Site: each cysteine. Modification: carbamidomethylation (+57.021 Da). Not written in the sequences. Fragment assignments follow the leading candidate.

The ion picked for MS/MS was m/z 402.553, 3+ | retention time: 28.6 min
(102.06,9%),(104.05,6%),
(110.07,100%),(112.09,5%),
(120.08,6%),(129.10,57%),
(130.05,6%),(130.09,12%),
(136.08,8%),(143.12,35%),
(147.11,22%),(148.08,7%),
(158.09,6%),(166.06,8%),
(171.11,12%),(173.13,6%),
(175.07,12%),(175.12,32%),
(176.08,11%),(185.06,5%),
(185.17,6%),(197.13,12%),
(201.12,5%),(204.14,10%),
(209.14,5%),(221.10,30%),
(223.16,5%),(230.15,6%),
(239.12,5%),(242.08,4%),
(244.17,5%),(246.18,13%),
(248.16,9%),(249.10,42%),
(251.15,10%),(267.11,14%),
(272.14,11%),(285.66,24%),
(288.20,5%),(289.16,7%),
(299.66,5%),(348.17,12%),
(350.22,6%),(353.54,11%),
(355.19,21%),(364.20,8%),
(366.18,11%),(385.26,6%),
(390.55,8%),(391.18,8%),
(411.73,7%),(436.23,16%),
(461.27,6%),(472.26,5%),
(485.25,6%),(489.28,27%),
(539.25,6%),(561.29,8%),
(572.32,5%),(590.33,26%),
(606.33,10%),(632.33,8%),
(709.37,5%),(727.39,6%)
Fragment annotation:
175.12 → y(1) +R
289.16 → y(2) +N
489.28 → y(4) +SI
590.33 → y(5) +T
727.39 → y(6) +H
364.20 → y(6)(2+)
267.11 → b(2) +EH
366.18 → b(3) +V
158.09 → y(1)-NH3
272.14 → y(2)-NH3
472.26 → y(4)-NH3
572.32 → y(5)-H2O
709.37 → y(6)-H2O
355.19 → y(6)-H2O(2+)
411.73 → y(7)-H2O(2+)
461.27 → y(8)-H2O(2+)
249.10 → b(2)-H2O
348.17 → b(3)-H2O
299.66 → b(5)-H2O(2+)
102.06 → a(1)
239.12 → a(2)
173.13 → int. SI-CO
201.12 → int. SI
223.16 → int. LH-CO
251.15 → int. LH
350.22 → int. HVL
110.07 → imm. H
112.09 → imm. R-NH3
Leading candidate: EHVLHTSINR, probability 0.99
Mods: none
Organism: Candida albicans
Observed mass: 1204.637 Da

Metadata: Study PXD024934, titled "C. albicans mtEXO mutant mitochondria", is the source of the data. The origin of the sample is Candida albicans. Experimental condition: material: isolated mitochondria; extract: FASP trypsin digest. Digestion protease: trypsin. Run on LTQ Orbitrap Elite, fragmented with HCD.